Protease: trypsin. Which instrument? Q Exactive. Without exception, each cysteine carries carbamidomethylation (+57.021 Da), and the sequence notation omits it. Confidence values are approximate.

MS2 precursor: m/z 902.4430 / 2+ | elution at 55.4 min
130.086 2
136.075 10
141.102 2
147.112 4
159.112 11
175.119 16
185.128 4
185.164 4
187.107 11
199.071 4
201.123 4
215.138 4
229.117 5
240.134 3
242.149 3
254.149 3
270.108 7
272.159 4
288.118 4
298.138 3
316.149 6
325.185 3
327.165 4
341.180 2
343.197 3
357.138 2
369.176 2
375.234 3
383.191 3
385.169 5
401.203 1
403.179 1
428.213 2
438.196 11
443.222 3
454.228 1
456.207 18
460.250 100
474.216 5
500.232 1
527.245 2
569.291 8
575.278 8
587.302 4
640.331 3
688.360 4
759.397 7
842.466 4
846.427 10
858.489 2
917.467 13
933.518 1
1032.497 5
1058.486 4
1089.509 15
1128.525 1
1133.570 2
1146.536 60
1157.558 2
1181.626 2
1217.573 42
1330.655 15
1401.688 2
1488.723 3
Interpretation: SVESALAGGDASALDPSTR, probability 99%
Intensity explained: 83%; Bonds covered: 15 of 18; Residues the ladder does not order: S1-V2, P16-T18
Fragment assignments:
m/z 159.112: a2
m/z 175.119: y1
m/z 185.128: int. AL
m/z 187.107: b2
m/z 201.123: int. VE-CO
m/z 229.117: int. VE
m/z 242.149: int. LAG
m/z 254.149: int. SAL-H2O
m/z 270.108: int. ESA-H2O
m/z 272.159: int. SAL
m/z 288.118: int. ESA
m/z 298.138: b3-H2O
m/z 316.149: b3
m/z 343.197: int. SALA
m/z 385.169: b4-H2O
m/z 401.203: int. ESAL
m/z 403.179: b4
m/z 443.222: y4-NH3
m/z 456.207: b5-H2O
m/z 460.250: y4
m/z 474.216: b5
m/z 569.291: b6-H2O
m/z 575.278: y5
m/z 587.302: b6
m/z 640.331: b7-H2O
m/z 688.360: y6
m/z 759.397: y7
m/z 846.427: y8
m/z 917.467: y9
m/z 1032.497: y10
m/z 1089.509: y11
m/z 1128.525: y12-H2O
m/z 1146.536: y12
m/z 1217.573: y13
m/z 1330.655: y14
m/z 1401.688: y15
m/z 1488.723: y16